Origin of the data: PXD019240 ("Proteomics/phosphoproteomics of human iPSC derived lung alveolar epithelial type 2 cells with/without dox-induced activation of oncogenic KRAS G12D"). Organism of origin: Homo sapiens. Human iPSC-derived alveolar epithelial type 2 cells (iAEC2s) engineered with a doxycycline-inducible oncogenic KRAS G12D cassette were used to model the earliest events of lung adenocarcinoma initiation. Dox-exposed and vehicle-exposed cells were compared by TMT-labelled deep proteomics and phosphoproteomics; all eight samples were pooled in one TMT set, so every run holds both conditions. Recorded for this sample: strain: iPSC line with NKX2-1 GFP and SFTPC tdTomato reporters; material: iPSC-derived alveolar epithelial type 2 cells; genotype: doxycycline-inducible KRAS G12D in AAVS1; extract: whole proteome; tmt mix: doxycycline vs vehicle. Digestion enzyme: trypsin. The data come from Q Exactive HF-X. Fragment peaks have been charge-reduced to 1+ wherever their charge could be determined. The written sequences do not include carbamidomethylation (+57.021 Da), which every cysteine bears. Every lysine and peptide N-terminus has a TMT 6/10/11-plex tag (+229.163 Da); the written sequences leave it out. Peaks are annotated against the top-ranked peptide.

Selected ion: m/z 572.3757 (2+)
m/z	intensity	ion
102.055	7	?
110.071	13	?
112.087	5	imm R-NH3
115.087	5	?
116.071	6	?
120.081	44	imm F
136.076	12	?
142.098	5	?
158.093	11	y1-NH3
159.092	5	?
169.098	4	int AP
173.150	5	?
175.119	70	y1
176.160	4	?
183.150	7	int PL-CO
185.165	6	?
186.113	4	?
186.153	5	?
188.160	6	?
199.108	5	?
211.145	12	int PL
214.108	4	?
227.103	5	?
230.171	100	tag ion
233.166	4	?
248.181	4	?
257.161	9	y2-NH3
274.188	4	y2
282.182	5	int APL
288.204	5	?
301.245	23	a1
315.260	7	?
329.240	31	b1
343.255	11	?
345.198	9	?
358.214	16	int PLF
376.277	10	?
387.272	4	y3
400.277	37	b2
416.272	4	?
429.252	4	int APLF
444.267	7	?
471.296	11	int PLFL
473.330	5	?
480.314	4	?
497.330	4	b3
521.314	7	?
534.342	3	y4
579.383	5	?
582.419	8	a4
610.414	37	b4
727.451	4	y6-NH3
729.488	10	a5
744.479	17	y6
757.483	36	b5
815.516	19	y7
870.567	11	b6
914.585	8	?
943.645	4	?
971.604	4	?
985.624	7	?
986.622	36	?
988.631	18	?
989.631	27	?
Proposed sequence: VAPLFLVR
How sure: confident, 99%
Modified residues: only the fixed ones
Elemental formula: C53[13C]4H95N12[15N]O11
Calculated monoisotopic mass: 1142.7379 Da
Mass error: -0.9 ppm
Share of listed intensity explained: 66%
Bonds covered: 7 of 7
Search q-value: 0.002
Organism: Homo sapiens
Observed mass: 1142.737 Da